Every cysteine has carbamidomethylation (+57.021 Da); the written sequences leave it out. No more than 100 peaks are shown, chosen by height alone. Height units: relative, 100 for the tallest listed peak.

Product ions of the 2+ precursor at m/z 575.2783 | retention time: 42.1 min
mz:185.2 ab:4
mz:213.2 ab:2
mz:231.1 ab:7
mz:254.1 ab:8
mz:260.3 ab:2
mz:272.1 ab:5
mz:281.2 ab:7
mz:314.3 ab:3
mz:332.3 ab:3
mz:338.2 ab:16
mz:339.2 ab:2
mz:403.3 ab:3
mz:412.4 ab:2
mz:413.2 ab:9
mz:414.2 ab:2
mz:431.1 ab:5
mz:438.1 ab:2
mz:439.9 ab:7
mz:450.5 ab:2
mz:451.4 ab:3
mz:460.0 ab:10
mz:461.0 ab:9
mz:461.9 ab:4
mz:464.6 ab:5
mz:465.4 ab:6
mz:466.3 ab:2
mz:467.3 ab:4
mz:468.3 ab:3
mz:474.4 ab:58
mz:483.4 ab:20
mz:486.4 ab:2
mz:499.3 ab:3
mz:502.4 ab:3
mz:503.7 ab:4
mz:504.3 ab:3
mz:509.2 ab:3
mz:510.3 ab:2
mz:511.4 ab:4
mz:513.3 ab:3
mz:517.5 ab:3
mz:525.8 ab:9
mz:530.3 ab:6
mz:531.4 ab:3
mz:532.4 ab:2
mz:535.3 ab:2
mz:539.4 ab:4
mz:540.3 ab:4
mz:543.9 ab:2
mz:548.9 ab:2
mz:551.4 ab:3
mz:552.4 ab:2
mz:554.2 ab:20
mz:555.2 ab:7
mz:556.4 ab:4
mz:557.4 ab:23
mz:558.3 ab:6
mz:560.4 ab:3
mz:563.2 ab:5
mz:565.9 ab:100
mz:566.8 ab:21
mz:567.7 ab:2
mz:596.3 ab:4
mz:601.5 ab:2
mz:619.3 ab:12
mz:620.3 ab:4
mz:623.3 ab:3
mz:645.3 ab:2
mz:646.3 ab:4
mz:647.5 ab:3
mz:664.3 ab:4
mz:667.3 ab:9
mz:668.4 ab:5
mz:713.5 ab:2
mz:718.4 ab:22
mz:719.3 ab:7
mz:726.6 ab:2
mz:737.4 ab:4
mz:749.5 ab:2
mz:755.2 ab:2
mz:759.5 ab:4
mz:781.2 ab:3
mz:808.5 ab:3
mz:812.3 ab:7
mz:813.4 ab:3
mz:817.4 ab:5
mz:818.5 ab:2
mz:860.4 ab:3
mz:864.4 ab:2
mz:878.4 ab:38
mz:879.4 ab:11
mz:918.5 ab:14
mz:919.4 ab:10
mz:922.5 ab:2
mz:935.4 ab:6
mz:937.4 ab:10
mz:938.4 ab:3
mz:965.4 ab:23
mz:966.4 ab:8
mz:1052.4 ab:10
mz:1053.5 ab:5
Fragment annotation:
338.2: y2+
467.3: y3+
554.2: y4+
667.3: y5+
878.4: y7+
965.4: y8+
1052.4: y9+
185.2: b2+
272.1: b3+
596.3: b6+
812.3: b8+
860.4: y7-H2O+
474.4: y8-H2O++
254.1: b3-H2O+
483.4: y8++ or b5+
565.9: precursor-H2O++
555.2: y4+ isotope
668.4: y5+ isotope
813.4: b8+ isotope
879.4: y7+ isotope
966.4: y8+ isotope
1053.5: y9+ isotope
Proposed peptide: PSSPNISEYR
Chance of being right: 99%
Other possibilities: none found
Theoretical neutral mass: 1148.5462 Da
Mass error: -3.6 ppm
Explained intensity: 50%
Observed mass: 1148.542 Da
Order taken from the database: P4-N5, Y9-R10

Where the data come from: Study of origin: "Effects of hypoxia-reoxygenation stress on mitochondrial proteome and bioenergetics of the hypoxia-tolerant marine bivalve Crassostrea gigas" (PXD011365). The sample analysed here came from Magallana gigas. Conditions of this sample: material: gill mitochondria; extract: phosphoprotein-enriched mitochondrial proteins. Digestion enzyme: trypsin. Fragmentation = CID. The fragment scans are low resolution (about ±0.5 m/z).